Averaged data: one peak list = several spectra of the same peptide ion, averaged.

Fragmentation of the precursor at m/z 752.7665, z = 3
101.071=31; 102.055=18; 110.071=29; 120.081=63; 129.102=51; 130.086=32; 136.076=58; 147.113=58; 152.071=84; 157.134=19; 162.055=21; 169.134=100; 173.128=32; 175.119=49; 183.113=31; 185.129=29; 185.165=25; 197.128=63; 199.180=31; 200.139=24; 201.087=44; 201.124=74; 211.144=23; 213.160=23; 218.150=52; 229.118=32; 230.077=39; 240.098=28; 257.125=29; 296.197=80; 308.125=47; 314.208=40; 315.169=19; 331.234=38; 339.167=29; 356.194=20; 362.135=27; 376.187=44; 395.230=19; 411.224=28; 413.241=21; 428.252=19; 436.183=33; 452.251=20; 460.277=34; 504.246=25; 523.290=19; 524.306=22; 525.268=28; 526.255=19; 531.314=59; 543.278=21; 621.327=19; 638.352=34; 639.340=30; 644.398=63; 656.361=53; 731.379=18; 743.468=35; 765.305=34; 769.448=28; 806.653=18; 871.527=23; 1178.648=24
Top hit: LSLLNDILPVY(+15.99)QQVLAELAK
P(correct): 0.99
Alternative assignments: none in contention
PTMs: oxidation on Y11 | Formula: C104H174N24O31 | Calculated mass: 2255.2777 Da | Intensity explained: 51% | Bond coverage: 13 of 19
Assigned peaks: 296.197 is b3-H2O, 201.124 is b2, 644.398 is y6, 531.314 is y5, 147.113 is y1, 136.076 is Imm-Y, 656.361 is b6, 218.150 is y2, 129.102 is y1-H2O, 376.187 is int PVY(+15.99), 314.208 is b3, 331.234 is y3, 743.468 is y7, 638.352 is b6-H2O, 460.277 is y4, 436.183 is int Y(+15.99)QQ, 130.086 is y1-NH3, 173.128 is a2, 183.113 is b2-H2O, 101.071 is Imm-Q, 769.448 is b7, 504.246 is int PVY(+15.99)Q, 200.139 is y2-H2O, 1178.648 is y10, 871.527 is y8, 524.306 is b5-NH3, 413.241 is int VLAE, 356.194 is int QQV, 428.252 is int SLLN, 102.055 is Imm-E, 731.379 is int PVY(+15.99)QQV

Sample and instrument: Taxonomy: Escherichia coli. Ion dissociation was performed by HCD.